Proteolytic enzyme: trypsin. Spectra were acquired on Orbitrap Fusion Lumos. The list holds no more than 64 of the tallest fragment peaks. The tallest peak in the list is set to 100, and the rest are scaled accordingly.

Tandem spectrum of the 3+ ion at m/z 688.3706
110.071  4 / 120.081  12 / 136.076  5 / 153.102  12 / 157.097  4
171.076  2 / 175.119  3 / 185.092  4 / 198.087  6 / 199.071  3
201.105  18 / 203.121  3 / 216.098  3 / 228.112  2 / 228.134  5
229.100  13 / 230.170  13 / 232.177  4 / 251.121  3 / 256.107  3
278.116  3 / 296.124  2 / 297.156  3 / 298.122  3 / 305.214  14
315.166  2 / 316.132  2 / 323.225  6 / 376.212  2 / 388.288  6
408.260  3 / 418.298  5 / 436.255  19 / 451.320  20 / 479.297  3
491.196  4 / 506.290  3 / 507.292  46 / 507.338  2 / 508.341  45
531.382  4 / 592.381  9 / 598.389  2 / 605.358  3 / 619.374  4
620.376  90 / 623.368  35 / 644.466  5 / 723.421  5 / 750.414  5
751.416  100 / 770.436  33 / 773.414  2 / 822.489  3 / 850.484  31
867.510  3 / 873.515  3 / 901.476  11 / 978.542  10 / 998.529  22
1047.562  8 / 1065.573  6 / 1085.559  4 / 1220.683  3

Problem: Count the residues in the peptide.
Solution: A total of 13 residues.

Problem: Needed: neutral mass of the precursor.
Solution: 2062.090 Da, where the mass equals 3 times (m/z − 1.00728).

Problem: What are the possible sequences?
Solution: [+304.2071]-MAIMVQSPMFDGK[+304.2071]
Reliability: high
Alternatives: n/a

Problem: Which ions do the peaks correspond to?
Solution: 120.081 is Imm-F, 157.097 is int(SP-CO), 185.092 is int(SP), 198.087 is int(QS-H2O), 201.105 is int(PM-CO), 216.098 is int(QS), 228.134 is int(VQ), 229.100 is int(PM), 297.156 is int(VQS-H2O), 298.122 is int(SPM-H2O), 305.214 is cleaved tag, 315.166 is int(VQS), 316.132 is int(SPM), 408.260 is a1, 436.255 is b1, 451.320 is y1, 479.297 is a2, 491.196 is int(PMFD), 507.292 is b2, 508.341 is y2, 592.381 is a3, 605.358 is y3-H2O, 620.376 is b3, 623.368 is y3, 723.421 is a4, 751.416 is b4, 770.436 is y4, 822.489 is a5, 850.484 is b5, 901.476 is y5, 978.542 is b6, 998.529 is y6, 1047.562 is b7-H2O, 1065.573 is b7, 1085.559 is y7

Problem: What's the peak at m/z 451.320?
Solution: m/z 451.320 is labelled y1, which refers to the last residue (K), charge 1+.

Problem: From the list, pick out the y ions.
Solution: y1, y2, y3, y4, y5, y6 and y7.

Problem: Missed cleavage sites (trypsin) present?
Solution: Zero missed sites.

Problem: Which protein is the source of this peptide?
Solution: Poly [ADP-ribose] polymerase 1 (Parp1, P11103), residues 35 to 47.